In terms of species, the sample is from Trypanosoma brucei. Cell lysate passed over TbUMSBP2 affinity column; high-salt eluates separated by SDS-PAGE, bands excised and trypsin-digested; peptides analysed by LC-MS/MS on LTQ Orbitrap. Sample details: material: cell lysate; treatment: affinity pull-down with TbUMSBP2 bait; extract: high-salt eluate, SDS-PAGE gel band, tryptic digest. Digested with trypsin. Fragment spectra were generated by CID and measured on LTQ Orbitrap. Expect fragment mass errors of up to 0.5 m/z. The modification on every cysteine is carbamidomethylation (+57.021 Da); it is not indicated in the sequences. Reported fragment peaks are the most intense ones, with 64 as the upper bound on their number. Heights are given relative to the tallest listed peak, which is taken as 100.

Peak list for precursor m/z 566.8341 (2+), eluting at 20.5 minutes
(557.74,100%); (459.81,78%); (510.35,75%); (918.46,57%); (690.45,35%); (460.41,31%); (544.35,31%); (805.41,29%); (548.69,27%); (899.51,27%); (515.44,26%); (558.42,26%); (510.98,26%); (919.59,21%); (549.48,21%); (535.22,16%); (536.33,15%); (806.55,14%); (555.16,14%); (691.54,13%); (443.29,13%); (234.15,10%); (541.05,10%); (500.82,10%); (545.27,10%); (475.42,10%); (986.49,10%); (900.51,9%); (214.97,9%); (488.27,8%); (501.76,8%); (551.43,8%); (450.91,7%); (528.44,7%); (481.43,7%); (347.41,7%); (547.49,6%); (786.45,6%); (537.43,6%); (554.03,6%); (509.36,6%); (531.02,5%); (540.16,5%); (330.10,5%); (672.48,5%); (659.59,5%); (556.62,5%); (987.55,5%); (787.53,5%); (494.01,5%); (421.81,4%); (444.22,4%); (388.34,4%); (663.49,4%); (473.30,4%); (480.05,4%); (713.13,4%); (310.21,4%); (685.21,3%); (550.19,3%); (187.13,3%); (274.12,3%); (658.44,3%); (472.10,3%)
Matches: {"ITLDKSQISK": "99%"}
Modified residues: none | Chemical formula: C49H89N13O17 | Theoretical neutral mass: 1131.6499 Da | Matched intensity: 55% | From protein: Paraflagellar rod component (Tb08.30K1.530, Q57TU7) | Protein positions: 588-597 | Neutral mass: 1131.654 Da | Order taken from the database: K5-S6
Ions assigned: 187.13 (a2) | 234.15 (y2) | 310.21 (b3-H2O) | 443.29 (b4) | 444.22 (b4 13C) | 459.81 (y8++) | 475.42 (y4) | 510.35 (y9++) | 557.74 (precursor-H2O++) | 658.44 (b6) | 672.48 (y6-H2O) | 690.45 (y6) | 691.54 (y6 13C) | 786.45 (b7) | 805.41 (y7) | 806.55 (y7 13C) | 899.51 (b8) | 918.46 (y8) | 919.59 (y8 13C) | 986.49 (b9) | 987.55 (b9 13C)